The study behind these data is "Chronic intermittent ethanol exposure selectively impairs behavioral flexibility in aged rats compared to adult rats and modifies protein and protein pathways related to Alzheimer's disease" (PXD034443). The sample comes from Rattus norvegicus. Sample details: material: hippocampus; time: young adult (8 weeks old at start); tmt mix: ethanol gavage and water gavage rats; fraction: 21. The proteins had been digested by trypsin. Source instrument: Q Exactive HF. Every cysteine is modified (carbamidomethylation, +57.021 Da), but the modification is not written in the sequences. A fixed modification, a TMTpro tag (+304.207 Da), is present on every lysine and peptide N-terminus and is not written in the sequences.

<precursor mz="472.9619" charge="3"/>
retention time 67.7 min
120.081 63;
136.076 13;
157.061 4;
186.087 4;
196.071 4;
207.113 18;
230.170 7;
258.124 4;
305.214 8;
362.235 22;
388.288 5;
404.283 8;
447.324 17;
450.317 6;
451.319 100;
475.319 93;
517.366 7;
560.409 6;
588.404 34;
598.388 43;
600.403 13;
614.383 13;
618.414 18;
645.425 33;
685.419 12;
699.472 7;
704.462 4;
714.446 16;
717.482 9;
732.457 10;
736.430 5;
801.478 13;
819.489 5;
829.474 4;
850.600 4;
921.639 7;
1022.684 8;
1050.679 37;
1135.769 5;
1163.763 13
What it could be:
1. GLLGSSFK | very strong, 99%
PTMs: only the fixed ones; Molecular formula: C53[13C]14H111N11[15N]4O17; Cleavages seen: 7 of 7; Precursor neutral mass: 1415.864 Da
Marked peaks:
- 451.319: y1
- 475.319: b2
- 120.081: immonium F
- 598.388: y2
- 588.404: b3
- 645.425: b4
- 362.235: b1
- 447.324: a2
- 714.446: b5-H2O
- 801.478: b6-H2O
- 685.419: y3
- 732.457: b5
- 305.214: whole tag
- 560.409: a3
- 819.489: b6
- 704.462: a5
- 829.474: y5